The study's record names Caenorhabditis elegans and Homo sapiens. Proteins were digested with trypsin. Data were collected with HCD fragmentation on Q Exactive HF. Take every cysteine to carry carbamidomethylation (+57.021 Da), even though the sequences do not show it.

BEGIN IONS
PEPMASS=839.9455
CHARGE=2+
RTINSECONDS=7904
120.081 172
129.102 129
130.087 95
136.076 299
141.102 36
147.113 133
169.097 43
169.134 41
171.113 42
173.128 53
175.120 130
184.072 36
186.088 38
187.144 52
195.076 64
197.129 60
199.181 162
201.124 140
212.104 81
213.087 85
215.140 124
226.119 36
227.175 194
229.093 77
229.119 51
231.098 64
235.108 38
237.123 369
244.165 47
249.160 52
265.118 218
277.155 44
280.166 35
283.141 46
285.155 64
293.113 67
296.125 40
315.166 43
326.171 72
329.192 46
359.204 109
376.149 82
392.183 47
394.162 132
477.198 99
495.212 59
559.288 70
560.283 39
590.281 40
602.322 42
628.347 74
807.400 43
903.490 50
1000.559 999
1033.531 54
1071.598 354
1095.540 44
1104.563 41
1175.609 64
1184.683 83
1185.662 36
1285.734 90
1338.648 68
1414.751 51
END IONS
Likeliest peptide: TYETLAPGQYLLGPR [confident]
Modifications: none | Monoisotopic mass: 1677.8726 Da | Precursor error: +2.3 ppm | Matched intensity: 66% | Bond coverage: 7 of 14 | From protein: C-type LECtin (hrg-11.2, Q19853) | Termini: one end was not made by the enzyme
Marked peaks: [(136.076, "imm. Y"), (141.102, "internal-AP-CO"), (169.097, "internal-AP"), (171.113, "internal-LG"), (175.120, "y1+"), (186.088, "internal-GQ"), (187.144, "internal-TL-CO"), (197.129, "internal-TL-H2O"), (199.181, "internal-LL-CO"), (213.087, "internal-ET-H2O"), (215.140, "internal-TL"), (226.119, "internal-APG"), (227.175, "internal-LL"), (231.098, "internal-ET"), (237.123, "a2+"), (249.160, "internal-YL-CO"), (265.118, "b2+"), (277.155, "internal-YL"), (283.141, "internal-PGQ"), (293.113, "internal-YE"), (329.192, "y3+"), (376.149, "b3-H2O+"), (394.162, "b3+"), (477.198, "b4-H2O+"), (495.212, "b4+"), (559.288, "internal-PGQYL"), (590.281, "b5-H2O+"), (1000.559, "y9+"), (1071.598, "y10+"), (1184.683, "y11+"), (1285.734, "y12+")]